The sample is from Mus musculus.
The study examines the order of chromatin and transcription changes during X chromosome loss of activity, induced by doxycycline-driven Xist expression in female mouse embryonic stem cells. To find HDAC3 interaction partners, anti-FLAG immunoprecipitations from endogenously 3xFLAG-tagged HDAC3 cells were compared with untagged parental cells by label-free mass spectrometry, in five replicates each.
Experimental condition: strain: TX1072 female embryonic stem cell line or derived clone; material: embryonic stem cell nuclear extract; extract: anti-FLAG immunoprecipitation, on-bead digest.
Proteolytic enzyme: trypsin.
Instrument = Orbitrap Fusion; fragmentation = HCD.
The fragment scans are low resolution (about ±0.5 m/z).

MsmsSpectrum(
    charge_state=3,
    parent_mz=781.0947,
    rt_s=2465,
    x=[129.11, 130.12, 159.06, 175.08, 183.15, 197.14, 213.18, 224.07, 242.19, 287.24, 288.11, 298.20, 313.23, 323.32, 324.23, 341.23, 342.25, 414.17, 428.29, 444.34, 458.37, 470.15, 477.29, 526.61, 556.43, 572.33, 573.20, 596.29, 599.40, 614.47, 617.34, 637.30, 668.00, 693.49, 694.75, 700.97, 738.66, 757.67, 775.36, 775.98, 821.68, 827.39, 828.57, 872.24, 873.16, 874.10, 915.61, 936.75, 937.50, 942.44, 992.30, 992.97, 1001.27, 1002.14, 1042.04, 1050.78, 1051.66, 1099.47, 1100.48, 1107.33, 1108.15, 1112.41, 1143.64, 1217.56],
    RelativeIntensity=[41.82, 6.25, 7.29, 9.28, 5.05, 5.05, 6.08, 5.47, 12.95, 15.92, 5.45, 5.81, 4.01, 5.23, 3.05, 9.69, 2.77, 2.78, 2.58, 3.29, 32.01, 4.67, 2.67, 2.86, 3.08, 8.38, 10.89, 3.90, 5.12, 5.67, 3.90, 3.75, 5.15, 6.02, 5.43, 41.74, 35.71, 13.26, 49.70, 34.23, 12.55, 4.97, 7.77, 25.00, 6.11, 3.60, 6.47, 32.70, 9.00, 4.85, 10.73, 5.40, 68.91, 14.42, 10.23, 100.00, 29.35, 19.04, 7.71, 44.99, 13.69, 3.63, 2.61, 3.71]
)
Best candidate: KLVEETKQLELDLNDERLR
How sure: almost certain
PTMs: none
Elemental formula: C100H173N29O35
Theoretical neutral mass: 2340.2649 Da
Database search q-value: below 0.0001
Source protein: Unconventional myosin-Va (Myo5a, Q99104)
Protein positions: 1059-1077
Species: Mus musculus
Residues the ladder does not order: L9-E10, L11-D12, L13-N14, R17-L18
Ion assignments: 1050.78 = y(17)++; 1001.27 = y(16)++; 775.36 = parent-H2O+++; 1107.33 = y(18)++; 700.97 = y(17)+++; 738.66 = y(18)+++; 936.75 = y(15)++; 458.37 = y(7)++; 872.24 = y(14)++; 287.24 = y(4)++; 757.67 = y(12)++; 242.19 = b(2)+; 821.68 = y(13)++; 573.20 = y(4)+; 992.30 = y(16)-H2O++ or y(16)-NH3++; 1042.04 = y(17)-NH3++ or y(17)-H2O++; 341.23 = b(3)+; 175.08 = y(1)+; 572.33 = y(9)++; 828.57 = b(7)+; 915.61 = y(7)+; 693.49 = y(11)++; 224.07 = b(2)-H2O+; 323.32 = b(3)-H2O+; 599.40 = b(5)+; 827.39 = b(14)++; 470.15 = b(4)+; 313.23 = a(3)+; 444.34 = y(3)+; 1143.64 = y(9)+